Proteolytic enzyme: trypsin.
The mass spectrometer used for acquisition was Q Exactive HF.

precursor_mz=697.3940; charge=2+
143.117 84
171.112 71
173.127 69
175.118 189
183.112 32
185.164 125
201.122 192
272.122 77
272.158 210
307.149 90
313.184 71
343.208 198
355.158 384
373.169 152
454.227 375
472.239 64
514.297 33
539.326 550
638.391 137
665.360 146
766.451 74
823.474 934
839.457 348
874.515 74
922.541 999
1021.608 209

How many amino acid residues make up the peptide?
14 residues in total.

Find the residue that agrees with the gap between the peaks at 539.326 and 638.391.
Gap of 99.065 observed, consistent with residue mass 99.068 for valine (V).

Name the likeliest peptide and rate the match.
GDVTVVGQVPVPAR - almost certain, 99%

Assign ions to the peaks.
922.541  y9
823.474  y8
539.326  y5
355.158  b4-18
454.227  b5-18
1021.608  y10
343.208  y3
201.122  int VT
175.118  y1
373.169  b4
638.391  y6
272.122  b3
766.451  y7
173.127  int VT-28
472.239  b5
183.112  int VT-18

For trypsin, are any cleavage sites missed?
No.

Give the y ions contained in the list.
y1, y3, y5, y6, y7, y8, y9 and y10.

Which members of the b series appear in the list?
b3, b4 and b5.

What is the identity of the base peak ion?
m/z 922.541 corresponds to y9, i.e. the last 9 residues (VGQVPVPAR), charge 1+.